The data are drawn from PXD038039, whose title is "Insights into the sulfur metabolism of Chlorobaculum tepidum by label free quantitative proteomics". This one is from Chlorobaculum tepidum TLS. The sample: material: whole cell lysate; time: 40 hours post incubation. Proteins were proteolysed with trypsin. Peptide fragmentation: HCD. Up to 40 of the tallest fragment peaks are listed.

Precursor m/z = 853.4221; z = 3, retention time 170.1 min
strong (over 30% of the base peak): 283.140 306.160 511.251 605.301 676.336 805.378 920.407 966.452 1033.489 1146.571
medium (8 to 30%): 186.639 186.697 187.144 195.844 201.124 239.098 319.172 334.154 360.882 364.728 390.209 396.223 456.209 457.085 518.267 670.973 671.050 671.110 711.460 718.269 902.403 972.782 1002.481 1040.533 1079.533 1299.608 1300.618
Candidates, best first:
  FWPGQIDPVSGDILLDEASQASGR [0.99]
Modifications: none; Elemental formula: C113H172N30O38; From protein: Uncharacterized protein (CT2147, Q8KAK9); Location: 320-343; Organism: Chlorobaculum tepidum; Measured neutral mass: 2557.244 Da; Order not fixed by the main ion series: F1-W2, P3-D12, S22-R24
Identified fragments: 283.140 [PGQ internal], 306.160 [a2], 319.172 [y3], 334.154 [b2], 390.209 [y4], 396.223 [PGQI internal], 456.209 [PVSGD internal], 511.251 [PGQID internal], 518.267 [y5], 605.301 [y6], 676.336 [y7], 805.378 [y8], 902.403 [y9-H2O], 920.407 [y9], 1033.489 [y10], 1146.571 [y11], 1299.608 [b12], 1300.618 [b12 iso1]